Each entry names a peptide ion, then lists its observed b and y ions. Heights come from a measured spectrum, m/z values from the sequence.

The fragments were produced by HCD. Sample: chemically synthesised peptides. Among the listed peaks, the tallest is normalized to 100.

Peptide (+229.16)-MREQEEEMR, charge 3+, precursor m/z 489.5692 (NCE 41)
175.119, 100 [y1]
259.160, 13 [b2^2+]
306.159, 93 [y2]
323.681, 9 [b3^2+]
361.211, 22 [b1]
435.202, 11 [y3]
452.231, 15 [b5^2+]
516.753, 39 [b6^2+]
564.245, 25 [y4]
581.274, 28 [b7^2+]
646.354, 12 [b3]
693.287, 18 [y5]
821.346, 13 [y6]

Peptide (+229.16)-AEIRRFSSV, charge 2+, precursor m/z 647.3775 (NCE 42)
118.086, 4 [y1]
205.118, 25 [y2]
301.207, 40 [b1]
350.221, 11 [b4^2+]
428.272, 16 [b5^2+]
430.250, 100 [b2]
432.756, 12 [y7^2+]
543.334, 39 [b3]
545.322, 11 [b7^2+]
588.838, 35 [b8^2+]
595.320, 35 [y5]
699.435, 14 [b4]
751.421, 7 [y6]
864.505, 14 [y7]
993.548, 6 [y8]

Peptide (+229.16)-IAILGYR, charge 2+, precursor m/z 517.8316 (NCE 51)
175.119, 48 [y1]
338.182, 5 [y2]
343.254, 52 [b1]
395.204, 7 [y3]
414.291, 100 [b2]
508.288, 7 [y4]
527.375, 42 [b3]
621.372, 3 [y5]
640.460, 6 [b4]
692.409, 6 [y6]
697.481, 3 [b5]

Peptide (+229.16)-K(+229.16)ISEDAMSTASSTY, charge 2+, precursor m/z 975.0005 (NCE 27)
182.081, 5 [y1]
283.129, 14 [y2]
370.161, 4 [y3]
457.193, 2 [y4]
528.230, 3 [y5]
587.428, 9 [b1]
617.349, 24 [b7^2+]
629.278, 3 [y6]
660.865, 23 [b8^2+]
700.512, 6 [b2]
711.389, 45 [b9^2+]
716.310, 4 [y7]
746.908, 87 [b10^2+]
787.544, 3 [b3]
790.424, 100 [b11^2+]
833.940, 41 [b12^2+]
884.464, 35 [b13^2+]
916.587, 4 [b4]
918.387, 4 [y9]
1031.614, 17 [b5]
1102.651, 10 [b6]
1233.691, 18 [b7]
1320.723, 10 [b8]
1421.771, 5 [b9]
1492.808, 9 [b10]
1579.840, 2 [b11]

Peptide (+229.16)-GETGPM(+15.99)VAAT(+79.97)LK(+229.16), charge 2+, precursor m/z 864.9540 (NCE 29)
287.192, 9 [b1]
376.276, 100 [y1]
416.234, 36 [b2]
489.360, 95 [y2]
517.282, 26 [b3]
574.303, 27 [b4]
670.374, 7 [y3]
741.411, 5 [y4]
812.448, 11 [y5]
818.392, 7 [b6]
917.460, 14 [b7]
988.497, 13 [b8]
1059.534, 9 [b9]
1212.626, 4 [y9]

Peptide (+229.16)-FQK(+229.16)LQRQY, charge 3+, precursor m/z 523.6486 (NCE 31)
182.081, 18 [y1]
377.239, 18 [b1]
431.781, 64 [b3^2+]
488.323, 73 [b4^2+]
505.297, 9 [b2]
532.824, 9 [y6^2+]
552.352, 100 [b5^2+]
594.299, 9 [y4]
596.854, 36 [y7^2+]
630.403, 36 [b6^2+]